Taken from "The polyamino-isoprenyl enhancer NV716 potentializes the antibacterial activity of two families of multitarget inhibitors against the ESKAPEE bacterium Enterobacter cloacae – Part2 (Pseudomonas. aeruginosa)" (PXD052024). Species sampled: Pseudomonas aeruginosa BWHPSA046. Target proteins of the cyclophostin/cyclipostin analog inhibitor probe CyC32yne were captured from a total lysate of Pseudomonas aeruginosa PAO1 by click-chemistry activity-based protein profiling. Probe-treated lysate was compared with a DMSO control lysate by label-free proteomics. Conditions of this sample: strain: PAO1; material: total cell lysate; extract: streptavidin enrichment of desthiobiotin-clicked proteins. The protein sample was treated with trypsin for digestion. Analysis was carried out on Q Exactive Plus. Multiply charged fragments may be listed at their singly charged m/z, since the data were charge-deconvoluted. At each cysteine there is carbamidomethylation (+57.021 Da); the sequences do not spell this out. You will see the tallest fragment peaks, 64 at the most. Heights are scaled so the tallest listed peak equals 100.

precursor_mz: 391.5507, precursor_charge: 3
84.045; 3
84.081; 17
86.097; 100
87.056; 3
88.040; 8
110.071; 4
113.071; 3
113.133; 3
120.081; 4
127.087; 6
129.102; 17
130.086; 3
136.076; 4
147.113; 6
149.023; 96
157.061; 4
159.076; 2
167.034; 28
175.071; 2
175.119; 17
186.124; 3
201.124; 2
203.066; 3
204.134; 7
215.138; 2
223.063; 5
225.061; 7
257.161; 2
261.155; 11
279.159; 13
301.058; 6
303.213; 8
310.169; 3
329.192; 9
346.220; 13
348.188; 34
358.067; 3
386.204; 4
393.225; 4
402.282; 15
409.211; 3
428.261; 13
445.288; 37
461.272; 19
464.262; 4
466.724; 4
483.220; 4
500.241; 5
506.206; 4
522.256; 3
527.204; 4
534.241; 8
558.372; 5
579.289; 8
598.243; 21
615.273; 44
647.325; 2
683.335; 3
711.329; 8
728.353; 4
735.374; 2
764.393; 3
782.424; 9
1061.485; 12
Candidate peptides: {"KGAENDLVK(carb)R": "90%"}
Theoretical neutral mass: 1171.6309 Da | Explained intensity: 45% | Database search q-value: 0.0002 | Organism: Pseudomonas aeruginosa | Measured neutral mass: 1171.630 Da
Annotated peaks: 175.119 -> y1 | 346.220 -> y2 | 445.288 -> y3 | 558.372 -> y4 | 186.124 -> b2 | 257.161 -> b3 | 386.204 -> b4 | 500.241 -> b5 | 615.273 -> b6 | 728.353 -> b7 | 329.192 -> y2-NH3 | 428.261 -> y3-NH3 | 483.220 -> b5-NH3 | 598.243 -> b6-NH3 | 711.329 -> b7-NH3 | 84.045 -> Imm-E-H2O | 84.081 -> Imm-K-NH3 | 86.097 -> Imm-L/I | 87.056 -> Imm-N | 88.040 -> Imm-D